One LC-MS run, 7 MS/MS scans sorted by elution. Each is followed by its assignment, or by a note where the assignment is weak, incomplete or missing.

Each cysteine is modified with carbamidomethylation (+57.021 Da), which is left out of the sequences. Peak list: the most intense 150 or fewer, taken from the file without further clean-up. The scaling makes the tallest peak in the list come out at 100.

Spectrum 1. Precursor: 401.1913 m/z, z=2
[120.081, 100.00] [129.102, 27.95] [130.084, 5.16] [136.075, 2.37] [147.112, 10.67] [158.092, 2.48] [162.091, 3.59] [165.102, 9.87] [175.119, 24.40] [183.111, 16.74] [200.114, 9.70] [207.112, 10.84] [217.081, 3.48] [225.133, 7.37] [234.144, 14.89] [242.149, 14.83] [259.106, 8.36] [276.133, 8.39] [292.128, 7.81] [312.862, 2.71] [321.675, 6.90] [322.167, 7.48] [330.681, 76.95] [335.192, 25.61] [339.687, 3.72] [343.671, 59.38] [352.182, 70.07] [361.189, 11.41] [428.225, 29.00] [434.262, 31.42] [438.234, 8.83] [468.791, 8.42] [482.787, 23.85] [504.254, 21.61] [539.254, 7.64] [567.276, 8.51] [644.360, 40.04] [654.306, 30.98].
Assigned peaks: 147.112 y1 +K; 234.144 y2 +S; 335.192 y3 +T; 434.262 y4 +V; 129.102 y1-H2O
Likeliest peptide: S(+79.97)SLVTSK
Reliability: low
Alternative assignments: SS(+79.97)LVTSK (very low)
These differ only in where the modification sits.
Protein: Alpha-endosulfine (ENSA, O43768)
Precursor neutral mass: 800.368 Da

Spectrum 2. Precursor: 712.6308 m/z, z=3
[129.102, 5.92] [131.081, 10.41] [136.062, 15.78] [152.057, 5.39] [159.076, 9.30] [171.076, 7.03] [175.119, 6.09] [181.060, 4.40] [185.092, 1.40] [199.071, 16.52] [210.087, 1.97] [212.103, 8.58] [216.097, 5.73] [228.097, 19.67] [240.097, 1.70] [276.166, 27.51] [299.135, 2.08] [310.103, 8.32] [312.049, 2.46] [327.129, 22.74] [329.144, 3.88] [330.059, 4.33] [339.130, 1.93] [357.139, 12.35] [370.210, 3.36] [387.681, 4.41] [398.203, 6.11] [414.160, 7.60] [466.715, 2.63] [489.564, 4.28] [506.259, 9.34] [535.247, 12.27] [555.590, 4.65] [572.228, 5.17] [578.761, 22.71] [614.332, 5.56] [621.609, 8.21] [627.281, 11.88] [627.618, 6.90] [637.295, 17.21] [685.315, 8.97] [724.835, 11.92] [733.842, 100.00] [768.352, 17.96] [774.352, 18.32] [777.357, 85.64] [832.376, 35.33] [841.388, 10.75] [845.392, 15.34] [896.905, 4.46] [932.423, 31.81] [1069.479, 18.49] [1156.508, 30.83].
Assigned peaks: 175.119 y1 +R; 276.166 y2 +T; 506.259 y4 +TE; 637.295 y5 +M; 774.352 y6 +H; 387.681 y6(2+); 845.392 y7 +A; 932.423 y8 +S; 466.715 y8(2+); 1069.479 y9 +H; 535.247 y9(2+); 1156.508 y10 +S; 578.761 y10(2+); 685.315 y12(2+) +NV; 733.842 y13(2+) +P; 159.076 b2 +SA; 724.835 y13-H2O(2+); 768.352 y14-H3PO4(2+); 832.376 y15-H3PO4(2+); 896.905 y16-H3PO4(2+); 228.097 b3-H2O; 357.139 b4-H2O; 572.228 b6-H3PO4; 131.081 a2; 212.103 PN internal; 398.203 PNVS internal
Likeliest peptide: SASEQS(+79.97)PNVSHSAHMTETR
Reliability: low
Alternative assignments: SAS(+79.97)EQSPNVSHSAHMTETR (low)
These differ only in where the modification sits.
Protein: Transcription factor HIVEP3 (HIVEP3, Q5T1R4)
Precursor neutral mass: 2134.871 Da

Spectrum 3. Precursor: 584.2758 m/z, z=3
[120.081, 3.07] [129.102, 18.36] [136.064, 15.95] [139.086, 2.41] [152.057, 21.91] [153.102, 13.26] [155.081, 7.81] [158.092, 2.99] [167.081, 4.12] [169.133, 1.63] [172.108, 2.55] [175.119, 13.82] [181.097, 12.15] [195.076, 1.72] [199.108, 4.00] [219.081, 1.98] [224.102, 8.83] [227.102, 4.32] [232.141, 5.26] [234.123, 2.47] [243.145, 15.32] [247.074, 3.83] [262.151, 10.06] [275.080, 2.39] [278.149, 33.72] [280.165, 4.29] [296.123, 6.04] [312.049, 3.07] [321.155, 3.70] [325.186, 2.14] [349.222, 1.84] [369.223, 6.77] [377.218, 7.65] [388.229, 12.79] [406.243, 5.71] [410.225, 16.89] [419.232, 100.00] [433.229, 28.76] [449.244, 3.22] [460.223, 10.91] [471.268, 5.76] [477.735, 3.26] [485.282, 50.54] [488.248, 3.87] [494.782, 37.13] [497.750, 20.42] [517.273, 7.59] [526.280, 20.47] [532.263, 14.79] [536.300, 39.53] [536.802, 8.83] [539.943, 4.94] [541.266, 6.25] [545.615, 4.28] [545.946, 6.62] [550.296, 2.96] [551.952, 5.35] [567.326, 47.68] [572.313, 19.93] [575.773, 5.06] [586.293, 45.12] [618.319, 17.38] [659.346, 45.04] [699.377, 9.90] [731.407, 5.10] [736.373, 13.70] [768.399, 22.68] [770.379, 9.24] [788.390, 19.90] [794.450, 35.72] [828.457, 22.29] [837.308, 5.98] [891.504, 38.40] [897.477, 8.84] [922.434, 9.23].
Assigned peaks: 175.119 y1 +R; 232.141 y2 +G; 388.229 y4 +GV; 485.282 y5 +P; 243.145 y5(2+); 572.313 y6 +S; 659.346 y7 +S; 788.390 y8 +E; 471.268 b4; 586.293 b5 +D; 699.377 b6 +I; 158.092 y1-NH3; 278.149 y6-NH3(2+); 770.379 y8-H2O; 477.735 y10-H3PO4(2+); 120.081 b2-NH3(2+); 768.399 b7-H3PO4; 433.229 b8-H3PO4(2+); 497.750 b9-H3PO4(2+); 541.266 b10-H3PO4(2+)
Likeliest peptide: RVTNDIS(+79.97)PESSPGVGR
Reliability: high
Alternative assignments: -
Modifications: phosphorylation on S7
Bond coverage: 10 of 15
Protein: Pericentriolar material 1 protein (PCM1, Q15154)
Precursor neutral mass: 1749.806 Da

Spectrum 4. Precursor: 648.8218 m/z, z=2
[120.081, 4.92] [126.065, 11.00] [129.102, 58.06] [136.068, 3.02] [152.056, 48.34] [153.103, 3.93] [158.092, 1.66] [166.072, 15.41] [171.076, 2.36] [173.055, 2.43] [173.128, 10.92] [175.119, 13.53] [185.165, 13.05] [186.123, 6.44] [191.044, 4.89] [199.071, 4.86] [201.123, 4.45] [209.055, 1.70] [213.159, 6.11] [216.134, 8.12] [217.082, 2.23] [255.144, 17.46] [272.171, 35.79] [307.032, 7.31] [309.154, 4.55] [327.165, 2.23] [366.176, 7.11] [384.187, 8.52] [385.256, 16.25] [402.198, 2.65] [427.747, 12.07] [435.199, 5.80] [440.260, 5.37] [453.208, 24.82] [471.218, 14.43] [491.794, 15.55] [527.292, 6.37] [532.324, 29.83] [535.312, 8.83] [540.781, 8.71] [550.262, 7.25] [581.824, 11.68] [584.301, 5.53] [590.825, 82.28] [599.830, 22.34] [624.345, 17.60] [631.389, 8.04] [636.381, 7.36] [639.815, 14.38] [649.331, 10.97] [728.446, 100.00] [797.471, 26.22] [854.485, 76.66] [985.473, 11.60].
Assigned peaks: 175.119 y1 +R; 272.171 y2 +P; 385.256 y3 +L; 532.324 y4 +F; 631.389 y5 +V; 728.446 y6 +P; 540.781 y9(2+) +KGS(+79.97); 584.301 y10(2+) +S; 217.082 b2 +ES; 402.198 b4 +KG; 158.092 y1-NH3; 255.144 y2-NH3; 797.471 y7-H3PO4; 854.485 y8-H3PO4; 427.747 y8-H3PO4(2+); 491.794 y9-H3PO4(2+); 535.312 y10-H3PO4(2+); 199.071 b2-H2O; 327.165 b3-H2O; 384.187 b4-H2O; 471.218 b5-H3PO4; 599.830 precursor-H3PO4(2+); 639.815 precursor-H2O(2+); 186.123 KG internal; 216.134 SK internal; 120.081 imm F
Likeliest peptide: ESKGS(+79.97)PVFLPR
Reliability: high
Alternative assignments: -
Modifications: phosphorylation on S5
Bond coverage: 9 of 10
Protein: Cyclin-dependent kinase 12 (CDK12, Q9NYV4)
Precursor neutral mass: 1295.629 Da

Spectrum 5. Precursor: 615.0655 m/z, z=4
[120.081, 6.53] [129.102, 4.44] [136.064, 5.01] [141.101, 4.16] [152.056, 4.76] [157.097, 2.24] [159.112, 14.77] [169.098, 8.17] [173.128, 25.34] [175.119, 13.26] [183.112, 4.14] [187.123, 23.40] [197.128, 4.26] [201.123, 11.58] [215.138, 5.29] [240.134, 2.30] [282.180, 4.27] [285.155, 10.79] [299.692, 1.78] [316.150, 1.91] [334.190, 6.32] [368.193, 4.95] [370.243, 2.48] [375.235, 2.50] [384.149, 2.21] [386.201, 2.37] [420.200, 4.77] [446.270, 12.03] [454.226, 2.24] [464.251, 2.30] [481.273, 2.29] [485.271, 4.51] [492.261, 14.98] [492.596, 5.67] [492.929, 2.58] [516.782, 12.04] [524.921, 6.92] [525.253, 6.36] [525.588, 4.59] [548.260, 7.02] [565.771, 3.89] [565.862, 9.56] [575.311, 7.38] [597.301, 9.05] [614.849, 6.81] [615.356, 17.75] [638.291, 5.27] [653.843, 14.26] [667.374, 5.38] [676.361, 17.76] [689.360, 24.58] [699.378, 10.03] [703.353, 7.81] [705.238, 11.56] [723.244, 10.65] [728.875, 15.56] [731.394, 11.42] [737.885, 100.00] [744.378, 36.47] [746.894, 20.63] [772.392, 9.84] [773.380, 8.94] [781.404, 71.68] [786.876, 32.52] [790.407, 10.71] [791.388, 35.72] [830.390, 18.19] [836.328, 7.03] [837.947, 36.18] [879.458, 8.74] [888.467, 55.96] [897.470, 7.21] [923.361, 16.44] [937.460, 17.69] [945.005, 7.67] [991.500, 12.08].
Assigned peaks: 175.119 y1 +R; 420.200 y3 +MN; 548.260 y4 +Q; 744.378 y6 +PV; 786.876 y13(2+); 524.921 y13(3+); 830.390 y14(2+) +S; 937.460 y16(2+) +TL; 597.301 y10-H3PO4(2+); 653.843 y11-H3PO4(2+); 689.360 y12-H3PO4(2+); 737.885 y13-H3PO4(2+); 781.404 y14-H3PO4(2+); 837.947 y15-H3PO4(2+); 888.467 y16-H3PO4(2+); 945.005 y17-H3PO4(2+); 169.098 b2-H2O; 282.180 b3-H2O; 454.226 b5-NH3; 667.374 b7-H2O; 159.112 a2; 173.128 SI-CO internal; 183.112 SI-H2O internal; 197.128 PV internal; 201.123 SI internal; 215.138 IT internal; 285.155 IGN internal; 386.201 GNIT internal; 525.253 y13(3+) 13C; 525.588 y13(3+) 13C2
Likeliest peptide: VSIGNITLSPAISRHS(+79.97)PVQMNR
Reliability: medium
Alternative assignments: VSIGNITLSPAIS(+79.97)RHSPVQMNR (very low)
These differ only in where the modification sits.
Protein: F-BAR domain only protein 2 (FCHO2, Q0JRZ9)
Precursor neutral mass: 2456.233 Da

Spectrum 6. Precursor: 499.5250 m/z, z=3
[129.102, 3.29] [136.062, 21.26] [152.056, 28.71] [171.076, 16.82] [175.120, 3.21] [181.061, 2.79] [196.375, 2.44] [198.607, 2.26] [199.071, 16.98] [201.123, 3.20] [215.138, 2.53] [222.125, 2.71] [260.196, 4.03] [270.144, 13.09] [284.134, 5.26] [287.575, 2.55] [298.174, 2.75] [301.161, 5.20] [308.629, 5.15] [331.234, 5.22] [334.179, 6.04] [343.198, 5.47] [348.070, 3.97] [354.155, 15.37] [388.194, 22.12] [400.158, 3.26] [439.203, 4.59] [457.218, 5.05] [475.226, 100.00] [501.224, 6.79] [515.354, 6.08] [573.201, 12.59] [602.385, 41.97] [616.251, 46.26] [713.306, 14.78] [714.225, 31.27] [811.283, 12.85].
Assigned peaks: 175.120 y1 +R; 573.201 y5; 714.225 b5; 811.283 b6 +P; 301.161 y3-H3PO4; 388.194 y4-H3PO4; 475.226 y5-H3PO4; 354.155 b3-H3PO4; 501.224 b4-H3PO4; 616.251 b5-H3PO4; 308.629 b5-H3PO4(2+); 713.306 b6-H3PO4; 457.218 b8-H3PO4(2+); 201.123 LS internal; 298.174 PLS internal
Likeliest peptide: S(+79.97)FHFDPLSSGS(+79.97)R
Reliability: fairly high
Alternative assignments: S(+79.97)FHFDPLSS(+79.97)GSR (very low)
These differ only in where the modification sits.
Modifications: phosphorylation on S1 and phosphorylation on S11
Bond coverage: 4 of 11
Protein: Palmitoyltransferase ZDHHC5 (ZDHHC5, Q9C0B5)
Precursor neutral mass: 1495.553 Da

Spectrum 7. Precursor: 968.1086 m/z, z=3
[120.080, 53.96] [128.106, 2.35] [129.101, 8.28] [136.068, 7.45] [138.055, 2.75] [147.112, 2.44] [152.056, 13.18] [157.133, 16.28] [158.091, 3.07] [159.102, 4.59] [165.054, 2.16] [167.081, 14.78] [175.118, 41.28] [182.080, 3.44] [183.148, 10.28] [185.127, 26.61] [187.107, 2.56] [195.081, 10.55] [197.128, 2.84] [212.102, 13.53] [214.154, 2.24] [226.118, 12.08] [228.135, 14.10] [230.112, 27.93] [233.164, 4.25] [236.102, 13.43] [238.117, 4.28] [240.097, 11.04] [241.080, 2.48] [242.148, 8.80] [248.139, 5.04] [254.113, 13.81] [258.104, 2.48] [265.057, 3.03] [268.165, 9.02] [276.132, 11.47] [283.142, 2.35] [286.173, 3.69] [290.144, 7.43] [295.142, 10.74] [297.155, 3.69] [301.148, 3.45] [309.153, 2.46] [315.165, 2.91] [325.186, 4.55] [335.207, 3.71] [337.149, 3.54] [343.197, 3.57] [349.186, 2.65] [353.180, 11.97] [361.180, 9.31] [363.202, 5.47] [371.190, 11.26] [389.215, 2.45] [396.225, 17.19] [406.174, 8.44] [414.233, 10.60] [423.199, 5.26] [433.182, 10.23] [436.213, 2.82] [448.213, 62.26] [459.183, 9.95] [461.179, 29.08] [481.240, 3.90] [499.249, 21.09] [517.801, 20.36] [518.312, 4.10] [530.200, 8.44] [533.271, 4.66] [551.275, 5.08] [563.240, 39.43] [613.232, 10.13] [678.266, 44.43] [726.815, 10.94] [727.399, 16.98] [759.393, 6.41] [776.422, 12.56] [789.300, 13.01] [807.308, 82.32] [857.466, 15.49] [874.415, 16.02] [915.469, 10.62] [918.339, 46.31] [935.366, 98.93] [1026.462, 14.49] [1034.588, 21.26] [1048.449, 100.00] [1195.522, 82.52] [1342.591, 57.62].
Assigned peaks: 175.118 y1 +R; 290.144 y2 +D; 361.180 y3 +A; 448.213 y4 +S; 563.240 y5 +D; 678.266 y6 +D; 807.308 y7 +E; 935.366 y8 +Q; 1048.449 y9 +L; 1195.522 y10 +F; 1342.591 y11 +F; 185.127 b2 +AL; 286.173 b3 +T; 414.233 b4 +Q; 158.091 y1-NH3; 789.300 y7-H2O; 918.339 y8-NH3; 459.183 y8-H2O(2+); 726.815 y12-H2O(2+); 268.165 b3-H2O; 396.225 b4-H2O; 776.422 b8-H3PO4; 157.133 a2; 187.107 VS internal; 197.128 PV internal; 212.102 TQ-H2O internal; 214.154 LQ-CO internal; 226.118 QP internal; 228.135 VQ internal; 230.112 TQ internal; 242.148 LQ internal; 248.139 QF-CO internal; 265.057 PS(+79.97) internal; 276.132 QF internal; 295.142 FF internal; 297.155 SVQ-H2O internal; 315.165 SVQ internal; 325.186 LTQ-H2O internal; 343.197 LTQ internal; 353.180 LQE-H2O internal; 371.190 LQE internal; 389.215 FLQ internal; 423.199 QFF internal; 461.179 PS(+79.97)PV internal; 499.249 PSSVQ internal; 120.080 imm F
Likeliest peptide: ALTQPS(+79.97)PVSTPSSVQFFLQEDDSADR
Reliability: medium
Alternative assignments: ALTQPSPVST(+79.97)PSSVQFFLQEDDSADR (very low); ALTQPSPVSTPSS(+79.97)VQFFLQEDDSADR (very low)
These differ only in where the modification sits.
Protein: Anion exchange protein 2 (SLC4A2, P04920)
Precursor neutral mass: 2901.304 Da

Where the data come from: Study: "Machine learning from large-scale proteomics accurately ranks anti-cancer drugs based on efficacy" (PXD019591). Source organism: Homo sapiens. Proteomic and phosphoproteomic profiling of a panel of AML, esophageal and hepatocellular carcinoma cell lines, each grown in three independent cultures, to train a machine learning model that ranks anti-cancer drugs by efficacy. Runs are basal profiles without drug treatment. Sample details: material: cancer cell line. The proteins had been digested by trypsin. Spectra were acquired on Q Exactive Plus.